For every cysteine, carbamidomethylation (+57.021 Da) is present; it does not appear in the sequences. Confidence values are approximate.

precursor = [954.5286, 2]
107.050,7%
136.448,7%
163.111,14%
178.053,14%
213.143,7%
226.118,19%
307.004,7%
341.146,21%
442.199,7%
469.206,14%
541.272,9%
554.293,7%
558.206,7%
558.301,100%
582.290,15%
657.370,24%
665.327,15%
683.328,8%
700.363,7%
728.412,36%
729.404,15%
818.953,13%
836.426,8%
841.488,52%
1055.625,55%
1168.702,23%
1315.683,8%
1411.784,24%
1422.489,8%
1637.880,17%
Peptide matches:
- GLTPQDQLTIIAVPQASR [90%]
Modified residues: none
Formula: C83H142N24O27
Monoisotopic mass: 1907.0476 Da
Backbone bonds with an ion: 8 of 17
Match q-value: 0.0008
Observed mass: 1907.043 Da
Residues the ladder does not order: G1-T3, P4-Q5, D6-Q7, T9-I10, P14-R18
Fragment ions: int. PQ = 226.118, int. PQD = 341.146, int. PQDQ = 469.206, y5-NH3 = 541.272, y5 = 558.301, int. PQDQL = 582.290, y6 = 657.370, y7 = 728.412, y15^2 = 818.953, b8-NH3 = 836.426, y8 = 841.488, y10 = 1055.625, y11 = 1168.702, y13 = 1411.784

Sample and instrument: Proteins were subjected to digestion with trypsin. Instrument: Q Exactive (fragmentation by HCD).